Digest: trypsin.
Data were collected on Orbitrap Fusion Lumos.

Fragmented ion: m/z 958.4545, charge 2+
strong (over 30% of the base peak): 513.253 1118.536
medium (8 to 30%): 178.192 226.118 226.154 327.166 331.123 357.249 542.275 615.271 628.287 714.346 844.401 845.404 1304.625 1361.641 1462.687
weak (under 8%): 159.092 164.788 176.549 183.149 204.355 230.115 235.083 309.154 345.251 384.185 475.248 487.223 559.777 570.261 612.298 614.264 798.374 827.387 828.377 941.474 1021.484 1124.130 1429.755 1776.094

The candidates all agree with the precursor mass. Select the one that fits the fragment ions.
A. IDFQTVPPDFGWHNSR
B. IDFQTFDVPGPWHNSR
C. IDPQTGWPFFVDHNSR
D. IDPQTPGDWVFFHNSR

C, IDPQTGWPFFVDHNSR. Matched ions (b and y): 2 for A, 2 for B, 10 for C and 4 for D.

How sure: 99%
Peak assignments:
159.092: imm W
226.118: int(PQ)
230.115: int(QT)
309.154: int(PQT-H2O)
327.166: int(PQT)
384.185: int(PQTG)
513.253: y4
559.777: y9++
612.298: b6
798.374: b7
844.401: y14++
1021.484: y8
1118.536: y9
1304.625: y10
1361.641: y11
1462.687: y12